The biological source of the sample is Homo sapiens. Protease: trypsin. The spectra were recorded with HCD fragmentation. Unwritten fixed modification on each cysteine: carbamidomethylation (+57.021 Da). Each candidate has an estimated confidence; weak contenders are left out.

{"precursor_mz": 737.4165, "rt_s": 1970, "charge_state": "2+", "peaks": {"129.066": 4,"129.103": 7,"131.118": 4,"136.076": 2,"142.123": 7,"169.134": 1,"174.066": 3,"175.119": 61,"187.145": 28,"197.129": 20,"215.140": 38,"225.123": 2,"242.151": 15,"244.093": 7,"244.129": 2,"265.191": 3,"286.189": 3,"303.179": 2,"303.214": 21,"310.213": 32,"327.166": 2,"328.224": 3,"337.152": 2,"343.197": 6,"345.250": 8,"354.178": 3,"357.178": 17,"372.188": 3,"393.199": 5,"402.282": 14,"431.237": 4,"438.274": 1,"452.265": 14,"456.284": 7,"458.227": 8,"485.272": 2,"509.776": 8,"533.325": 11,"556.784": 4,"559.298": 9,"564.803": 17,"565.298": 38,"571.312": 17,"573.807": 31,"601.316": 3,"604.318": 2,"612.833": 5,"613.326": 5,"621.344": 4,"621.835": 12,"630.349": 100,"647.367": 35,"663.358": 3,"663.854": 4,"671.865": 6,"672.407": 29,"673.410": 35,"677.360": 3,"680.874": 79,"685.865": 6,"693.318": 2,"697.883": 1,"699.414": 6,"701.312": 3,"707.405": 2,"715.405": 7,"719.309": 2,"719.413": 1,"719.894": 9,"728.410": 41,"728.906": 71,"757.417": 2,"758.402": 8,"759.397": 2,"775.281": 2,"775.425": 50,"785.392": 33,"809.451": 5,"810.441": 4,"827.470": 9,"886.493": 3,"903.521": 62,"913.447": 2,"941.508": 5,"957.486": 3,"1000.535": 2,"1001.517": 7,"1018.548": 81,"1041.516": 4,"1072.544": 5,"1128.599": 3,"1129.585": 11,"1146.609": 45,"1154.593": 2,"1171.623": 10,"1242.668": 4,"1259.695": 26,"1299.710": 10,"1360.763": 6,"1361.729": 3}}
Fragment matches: 175.119 y(1)+ +R | 303.214 y(2)+ +K | 402.282 y(3)+ +V | 533.325 y(4)+ +M | 647.367 y(5)+ +N | 775.425 y(6)+ +Q | 903.521 y(7)+ +K | 452.265 y(7)++ | 1018.548 y(8)+ +D | 509.776 y(8)++ | 1146.609 y(9)+ +Q | 573.807 y(9)++ | 1259.695 y(10)+ +L | 630.349 y(10)++ | 680.874 y(11)++ +T | 215.140 b(2)+ +IT | 328.224 b(3)+ +L | 456.284 b(4)+ +Q | 571.312 b(5)+ +D | 827.470 b(7)+ +KQ | 941.508 b(8)+ +N | 1072.544 b(9)+ +M | 1171.623 b(10)+ +V | 1299.710 b(11)+ +K | 286.189 y(2)-NH3+ | 758.402 y(6)-NH3+ | 886.493 y(7)-NH3+ | 1000.535 y(8)-H2O+ | 1001.517 y(8)-NH3+ | 1128.599 y(9)-H2O+ | 1129.585 y(9)-NH3+ | 564.803 y(9)-H2O++ | 565.298 y(9)-NH3++ | 1242.668 y(10)-NH3+ | 621.344 y(10)-H2O++ | 621.835 y(10)-NH3++ | 671.865 y(11)-H2O++ | 197.129 b(2)-H2O+ | 310.213 b(3)-H2O+ | 438.274 b(4)-H2O+ | 809.451 b(7)-H2O+ | 810.441 b(7)-NH3+ | 1154.593 b(10)-NH3+ | 187.145 a(2)+ | 728.410 parent-H2O++ | 728.906 parent-NH3++ | 242.151 int. LQ | 244.093 int. QD | 244.129 int. DK | 343.197 int. TLQ | 357.178 int. LQD | 372.188 int. QDK | 458.227 int. TLQD | 485.272 int. LQDK
Top hit: ITLQDKQNMVKR
Chance of being right: 99%
Formula: C62H112N20O19S
Calculated monoisotopic mass: 1472.8133 Da
Precursor mass error: +3.5 ppm
Bonds covered: 11 of 11
Protein match: Sorting nexin-9 (SNX9, Q9Y5X1)